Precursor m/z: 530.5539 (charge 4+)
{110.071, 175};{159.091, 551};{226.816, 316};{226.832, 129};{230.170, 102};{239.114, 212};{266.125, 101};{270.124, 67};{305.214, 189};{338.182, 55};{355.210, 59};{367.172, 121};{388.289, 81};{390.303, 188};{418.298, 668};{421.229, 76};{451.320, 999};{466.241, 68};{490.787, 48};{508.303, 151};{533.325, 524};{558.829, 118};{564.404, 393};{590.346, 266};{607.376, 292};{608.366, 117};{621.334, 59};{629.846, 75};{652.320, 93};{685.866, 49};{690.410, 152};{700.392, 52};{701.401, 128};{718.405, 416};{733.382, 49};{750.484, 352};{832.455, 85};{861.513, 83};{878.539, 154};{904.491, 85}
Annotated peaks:
mz,ion
451.320,y1
418.298,b1
159.091,imm. W
533.325,b2
718.405,b4
564.404,y2
750.484,y3
590.346,b3
239.114,int(TH)
305.214,cleaved tag
390.303,a1
110.071,imm. H
878.539,y4
690.410,a4
508.303,y5++
701.401,y8++
367.172,int(THQ)
558.829,y6++
608.366,y7++
266.125,int(HQ)
904.491,b5
861.513,y4-NH3
466.241,int(VTHQ)
621.334,b8++
338.182,int(VTH)
700.392,b4-H2O
Match: [TMTpro]-IDGQWVTHQWLK[TMTpro] - 99%
Monoisotopic mass: 2118.1871 Da
Precursor mass error: -0.3 ppm
Precursor neutral mass: 2118.186 Da
Residues whose order the peaks leave open: none

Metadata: The protease used was trypsin. Spectra were acquired on Orbitrap Fusion Lumos.